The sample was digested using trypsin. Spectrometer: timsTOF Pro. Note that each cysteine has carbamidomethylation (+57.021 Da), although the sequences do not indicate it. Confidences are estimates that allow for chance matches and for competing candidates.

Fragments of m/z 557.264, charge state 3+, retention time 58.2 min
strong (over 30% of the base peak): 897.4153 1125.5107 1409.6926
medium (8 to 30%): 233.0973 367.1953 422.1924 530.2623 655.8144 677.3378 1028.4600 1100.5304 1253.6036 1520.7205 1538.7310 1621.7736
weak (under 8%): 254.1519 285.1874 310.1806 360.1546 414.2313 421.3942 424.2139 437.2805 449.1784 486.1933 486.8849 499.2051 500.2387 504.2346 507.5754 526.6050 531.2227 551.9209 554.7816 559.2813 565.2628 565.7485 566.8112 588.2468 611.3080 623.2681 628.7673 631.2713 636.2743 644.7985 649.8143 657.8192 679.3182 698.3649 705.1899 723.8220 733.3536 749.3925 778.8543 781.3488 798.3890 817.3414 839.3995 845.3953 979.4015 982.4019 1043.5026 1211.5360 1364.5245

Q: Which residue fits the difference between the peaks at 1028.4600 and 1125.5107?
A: It works out to 97.0507, which fits proline (P) (residue mass 97.0528).

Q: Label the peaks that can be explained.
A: 233.0973 is a2 | 310.1806 is y2 | 360.1546 is b3 | 367.1953 is y3 | 499.2051 is int MGYF | 530.2623 is y4 | 531.2227 is int GYFY | 655.8144 is y11++ | 677.3378 is y5 | 897.4153 is y7 | 1028.4600 is y8 | 1125.5107 is y9 | 1253.6036 is y10 | 1409.6926 is y12 | 1520.7205 is y13-H2O | 1538.7310 is y13

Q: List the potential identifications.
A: MEVGKPMGYFYGYK
Conf.: 0.99

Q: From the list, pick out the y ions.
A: y2, y3, y4, y5, y7, y8, y9, y10, y11, y12 and y13.

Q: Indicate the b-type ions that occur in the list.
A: b3.